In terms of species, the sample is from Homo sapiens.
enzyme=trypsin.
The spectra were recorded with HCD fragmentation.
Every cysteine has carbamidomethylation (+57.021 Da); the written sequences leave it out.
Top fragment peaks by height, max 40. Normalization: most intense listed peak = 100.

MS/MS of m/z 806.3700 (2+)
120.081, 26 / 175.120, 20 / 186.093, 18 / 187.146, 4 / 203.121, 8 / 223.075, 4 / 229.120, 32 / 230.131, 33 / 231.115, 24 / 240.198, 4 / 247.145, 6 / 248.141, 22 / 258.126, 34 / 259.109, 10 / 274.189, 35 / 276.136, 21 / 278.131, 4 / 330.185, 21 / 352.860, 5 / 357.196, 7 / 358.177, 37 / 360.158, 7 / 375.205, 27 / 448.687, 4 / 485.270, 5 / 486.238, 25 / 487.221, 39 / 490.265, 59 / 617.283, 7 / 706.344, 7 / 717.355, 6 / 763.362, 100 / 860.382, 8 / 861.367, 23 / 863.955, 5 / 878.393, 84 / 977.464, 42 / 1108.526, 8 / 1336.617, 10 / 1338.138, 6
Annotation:
  120.081 immonium F
  175.120 y1
  229.120 internal VE
  247.145 internal FV
  248.141 a2
  258.126 b2-18
  259.109 b2-17
  274.189 y2
  276.136 b2
  357.196 b3-18
  358.177 b3-17
  360.158 internal VEM
  375.205 b3
  486.238 b4-18
  487.221 b4-17
  490.265 y4
  617.283 b5-18
  706.344 y6
  763.362 y7
  860.382 y8-18
  861.367 y8-17
  878.393 y8
  977.464 y9
  1336.617 y12
Candidate: QFVEMVN[Deamidated]GTDSEVR [90%]
Mods: deamidation on N7
Chemical formula: C67H106N18O26S
Calculated monoisotopic mass: 1610.7246 Da
Share of listed intensity explained: 81%
Protein: Ran-binding protein 10 (RANBP10, Q6VN20)
Species: Homo sapiens
Residues the ladder does not order: Q1-F2, E4-M5, T9-D10, S11-E12